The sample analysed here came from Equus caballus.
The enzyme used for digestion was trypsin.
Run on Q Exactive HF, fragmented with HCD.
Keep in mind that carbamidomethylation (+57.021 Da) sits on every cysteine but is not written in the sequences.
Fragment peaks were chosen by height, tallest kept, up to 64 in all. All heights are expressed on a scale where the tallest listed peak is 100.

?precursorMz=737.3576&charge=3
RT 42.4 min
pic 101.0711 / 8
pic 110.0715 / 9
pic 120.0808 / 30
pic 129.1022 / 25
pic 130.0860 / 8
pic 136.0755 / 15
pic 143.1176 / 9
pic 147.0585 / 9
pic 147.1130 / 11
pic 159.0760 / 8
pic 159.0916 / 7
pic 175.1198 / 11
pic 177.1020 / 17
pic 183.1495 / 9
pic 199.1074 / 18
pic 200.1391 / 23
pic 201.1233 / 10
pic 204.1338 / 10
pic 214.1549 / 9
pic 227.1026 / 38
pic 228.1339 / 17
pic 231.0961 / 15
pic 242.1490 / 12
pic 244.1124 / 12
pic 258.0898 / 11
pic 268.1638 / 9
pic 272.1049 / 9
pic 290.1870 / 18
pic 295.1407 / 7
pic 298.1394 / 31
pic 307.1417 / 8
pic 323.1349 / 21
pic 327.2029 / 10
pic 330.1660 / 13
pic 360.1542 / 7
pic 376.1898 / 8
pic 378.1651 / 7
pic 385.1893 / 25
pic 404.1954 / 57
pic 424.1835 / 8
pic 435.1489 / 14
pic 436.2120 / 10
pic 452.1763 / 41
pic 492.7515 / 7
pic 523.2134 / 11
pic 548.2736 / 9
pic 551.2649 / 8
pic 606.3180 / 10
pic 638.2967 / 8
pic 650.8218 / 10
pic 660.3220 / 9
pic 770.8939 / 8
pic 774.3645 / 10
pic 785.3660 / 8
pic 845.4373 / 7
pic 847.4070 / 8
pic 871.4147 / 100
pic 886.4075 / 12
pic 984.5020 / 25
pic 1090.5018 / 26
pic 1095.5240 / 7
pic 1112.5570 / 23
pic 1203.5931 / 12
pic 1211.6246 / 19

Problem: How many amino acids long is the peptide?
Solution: It contains 19 residues.

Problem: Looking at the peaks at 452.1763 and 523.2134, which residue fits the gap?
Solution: gap=71.0371; residue=alanine (A); residue mass=71.0371

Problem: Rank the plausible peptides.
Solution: [-17.0265]-QNPEAFTEVVQLPNHFSNR - confident

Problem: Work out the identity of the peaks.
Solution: immonium Q = 101.0711, immonium H = 110.0715, immonium F = 120.0808, y1 = 175.1198, a3 = 295.1407, internal PEA = 298.1394, b3 = 323.1349, internal VVQ = 327.2029, internal TEV = 330.1660, internal FTE-H2O = 360.1542, y3 = 376.1898, internal FTE = 378.1651, a4 = 424.1835, b4-NH3 = 435.1489, y7(2+) = 436.2120, b4 = 452.1763, y8(2+) = 492.7515, b5 = 523.2134, y9-NH3(2+) = 548.2736, y10(2+) = 606.3180, y5 = 660.3220, y13(2+) = 770.8939, y6 = 774.3645, y7 = 871.4147, y8 = 984.5020, y9-NH3 = 1095.5240, y9 = 1112.5570, y10 = 1211.6246

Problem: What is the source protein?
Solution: Stanniocalcin-1 (STC1, A0A9L0R8G6), residues 284 to 302.

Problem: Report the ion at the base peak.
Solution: What appears at m/z 871.4147 is y7, namely the last 7 residues (PNHFSNR), charge 1+.